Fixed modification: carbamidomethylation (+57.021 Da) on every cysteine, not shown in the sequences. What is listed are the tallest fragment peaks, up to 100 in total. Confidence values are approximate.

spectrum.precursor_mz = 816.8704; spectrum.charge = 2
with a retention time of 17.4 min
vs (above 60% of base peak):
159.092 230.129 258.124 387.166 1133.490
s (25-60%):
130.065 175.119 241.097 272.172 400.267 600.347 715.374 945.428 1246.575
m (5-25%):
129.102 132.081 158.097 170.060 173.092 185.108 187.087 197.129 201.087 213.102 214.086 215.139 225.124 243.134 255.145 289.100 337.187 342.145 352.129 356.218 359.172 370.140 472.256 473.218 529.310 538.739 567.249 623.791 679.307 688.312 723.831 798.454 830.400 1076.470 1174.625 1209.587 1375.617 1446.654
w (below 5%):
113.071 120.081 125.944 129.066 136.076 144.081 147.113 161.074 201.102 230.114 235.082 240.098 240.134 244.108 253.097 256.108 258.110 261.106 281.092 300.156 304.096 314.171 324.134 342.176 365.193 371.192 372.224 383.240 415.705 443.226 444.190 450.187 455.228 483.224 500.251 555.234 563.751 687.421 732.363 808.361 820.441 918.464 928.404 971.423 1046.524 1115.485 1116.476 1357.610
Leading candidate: WAEIGMDDDAEKPR
How sure: 99%
Mods: none
Formula: C69H105N19O25S
Theoretical neutral mass: 1631.7250 Da
Mass error: +0.8 ppm
Matched intensity: 70%
Residues the ladder does not order: none
Peak labels: 175.12 y1, 272.17 y2, 400.27 y3, 529.31 y4, 600.35 y5, 715.37 y6, 830.40 y7, 415.71 y7++, 945.43 y8, 473.22 y8++, 1076.47 y9, 538.74 y9++, 1133.49 y10, 567.25 y10++, 1246.58 y11, 623.79 y11++, 1375.62 y12, 1446.65 y13, 723.83 y13++, 258.12 b2, 387.17 b3, 500.25 b4, 688.31 b6, 255.15 y2-NH3, 383.24 y3-NH3, 928.40 y8-NH3, 1115.49 y10-H2O, 1357.61 y12-H2O, 679.31 y12-H2O++, 230.13 a2, 359.17 a3, 472.26 a4, 808.36 prec-NH3++, 173.09 AE-CO internal, 201.09 AE internal, 215.14 EI-CO internal, 225.12 EI-H2O internal, 243.13 EI internal, 300.16 EIG internal, 304.10 GMD internal, 314.17 AEI internal, 371.19 AEIG internal, 159.09 imm(W)

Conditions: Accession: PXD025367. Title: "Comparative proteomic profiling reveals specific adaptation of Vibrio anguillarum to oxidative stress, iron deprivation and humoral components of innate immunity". Source species: Vibrio anguillarum. The protein sample was treated with trypsin for digestion. Acquisition details: instrument Q Exactive, fragmentation HCD.